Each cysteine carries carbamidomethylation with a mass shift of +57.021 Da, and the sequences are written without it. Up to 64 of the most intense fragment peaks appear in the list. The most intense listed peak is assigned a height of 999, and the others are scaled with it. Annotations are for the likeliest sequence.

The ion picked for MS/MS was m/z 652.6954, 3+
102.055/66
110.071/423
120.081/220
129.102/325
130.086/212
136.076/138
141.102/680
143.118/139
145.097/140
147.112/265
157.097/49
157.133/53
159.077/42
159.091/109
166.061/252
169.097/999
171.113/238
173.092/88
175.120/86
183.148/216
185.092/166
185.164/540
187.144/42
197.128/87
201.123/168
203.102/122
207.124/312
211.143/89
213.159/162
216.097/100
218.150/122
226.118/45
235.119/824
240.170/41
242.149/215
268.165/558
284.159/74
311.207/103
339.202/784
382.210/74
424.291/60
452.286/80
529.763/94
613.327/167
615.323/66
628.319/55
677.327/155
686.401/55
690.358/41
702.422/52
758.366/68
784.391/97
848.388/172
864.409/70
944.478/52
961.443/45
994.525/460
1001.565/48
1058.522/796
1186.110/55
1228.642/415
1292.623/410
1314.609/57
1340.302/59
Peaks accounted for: y1 at 147.112 | y2 at 218.150 | y6 at 677.327 | y8 at 848.388 | y10 at 1058.522 | y10++ at 529.763 | y12 at 1292.623 | b2 at 213.159 | y1-H2O at 129.102 | y1-NH3 at 130.086 | y2-NH3 at 201.123 | y6-CH4SO at 613.327 | y8-CH4SO at 784.391 | y10-CH4SO at 994.525 | y12-CH4SO at 1228.642 | a2 at 185.164 | int AVA at 242.149 | int VPA at 268.165 | int PAVA at 339.202 | int PAVAI at 452.286 | imm(H) at 110.071
Peptide candidates:
  IVPAVAIPHPLGNPTM(ox)NAK, probability 90%
Molecular formula: C88H146N24O24S
Theoretical neutral mass: 1955.0663 Da
Precursor error: -1.0 ppm
Cleavages seen: 7 of 18
From protein: Glycine reductase complex component B subunit gamma (HMPREF9195_00485, A0AA87TFP9)
Neutral mass: 1955.064 Da
Residues whose order the peaks leave open: I1-V2, P3-I7, P8-H9, P10-L11, G12-N13, P14-N17

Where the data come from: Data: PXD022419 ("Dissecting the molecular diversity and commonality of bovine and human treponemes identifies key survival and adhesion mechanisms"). Conditions of this sample: material: cell pellet. Proteins were digested with trypsin. The mass spectrometer used for acquisition was Q Exactive.